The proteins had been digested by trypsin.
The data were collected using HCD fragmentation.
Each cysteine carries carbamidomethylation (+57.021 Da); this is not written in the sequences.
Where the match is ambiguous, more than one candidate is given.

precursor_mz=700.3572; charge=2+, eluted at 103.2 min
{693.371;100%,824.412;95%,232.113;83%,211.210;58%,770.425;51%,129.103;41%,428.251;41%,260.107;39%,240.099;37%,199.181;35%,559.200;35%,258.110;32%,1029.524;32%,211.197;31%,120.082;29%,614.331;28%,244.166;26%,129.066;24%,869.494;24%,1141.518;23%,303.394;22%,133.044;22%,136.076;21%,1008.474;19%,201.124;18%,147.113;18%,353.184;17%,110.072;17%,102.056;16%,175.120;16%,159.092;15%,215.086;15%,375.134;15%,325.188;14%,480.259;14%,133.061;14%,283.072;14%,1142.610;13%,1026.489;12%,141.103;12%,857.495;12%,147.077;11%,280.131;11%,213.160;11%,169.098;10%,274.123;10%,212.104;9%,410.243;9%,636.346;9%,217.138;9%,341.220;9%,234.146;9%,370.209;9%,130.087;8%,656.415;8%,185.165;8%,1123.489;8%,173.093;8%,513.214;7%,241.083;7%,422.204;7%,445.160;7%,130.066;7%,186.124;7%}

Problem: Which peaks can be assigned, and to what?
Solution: a1 102.056; y1-H2O 129.103; y1-NH3 130.087; immonium C(cam) 133.044; y1 147.113; immonium W 159.092; b2-H2O 240.099; b2-NH3 241.083; y2 244.166; b2 258.110; b3-H2O 353.184; y4-H2O 410.243; y4 428.251; b4-H2O 513.214; y5 614.331; y7 770.425; y8 869.494; y9 1029.524; y10 1142.610

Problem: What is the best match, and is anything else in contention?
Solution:
  EQICVGVWPSPK [0.99]
Probable co-eluting peptide: CVDWM(+15.99)GGVGFTR (2+, m/z 700.81): y1 175.120; b2 260.107; b3 375.134; y4 480.259; y6 636.346; y7 693.371; y9 1026.489; y10 1141.518